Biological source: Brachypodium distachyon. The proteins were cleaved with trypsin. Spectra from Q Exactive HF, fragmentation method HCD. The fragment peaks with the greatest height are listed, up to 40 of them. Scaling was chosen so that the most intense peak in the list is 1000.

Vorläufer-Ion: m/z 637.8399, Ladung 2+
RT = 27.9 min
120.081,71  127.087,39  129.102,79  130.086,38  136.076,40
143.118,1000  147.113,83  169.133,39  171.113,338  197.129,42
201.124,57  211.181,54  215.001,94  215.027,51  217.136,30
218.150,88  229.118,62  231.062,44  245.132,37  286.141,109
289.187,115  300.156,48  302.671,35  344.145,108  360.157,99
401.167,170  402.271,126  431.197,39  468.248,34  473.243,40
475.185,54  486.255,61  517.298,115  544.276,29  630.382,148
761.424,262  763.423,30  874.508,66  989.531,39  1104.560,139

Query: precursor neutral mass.
1273.665 Da [(m/z − 1.00728) × 2].

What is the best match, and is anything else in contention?
GIDDIMIDLAAK
Posterior probability: 99%
Lower-ranked matches: n/a

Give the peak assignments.
129.102: y_1-H2O | 130.086: y_1-NH3 | 143.118: a_2 | 147.113: y_1 | 171.113: b_2 | 201.124: y_2-NH3 | 217.136: int. IM-CO | 218.150: y_2 | 229.118: int. ID | 231.062: int. DD | 245.132: int. IM | 286.141: b_3 | 289.187: y_3 | 300.156: int. DLA | 344.145: int. IDD | 360.157: int. DIM | 401.167: b_4 | 402.271: y_4 | 473.243: int. DIMI | 475.185: int. DDIM | 517.298: y_5 | 544.276: y_10-NH3²⁺ | 630.382: y_6 | 761.424: y_7 | 874.508: y_8 | 989.531: y_9 | 1104.560: y_10

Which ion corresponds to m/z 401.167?
m/z 401.167 is labelled b_4, which refers to the first 4 residues (GIDD), charge 1+.

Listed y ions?
y1, y2, y3, y4, y5, y6, y7, y8, y9 and y10.

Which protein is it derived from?
Ferredoxin--NADP reductase, chloroplastic (LOC100824314, I1HW30), residues 324 to 335.

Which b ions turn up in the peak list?
b2, b3 and b4.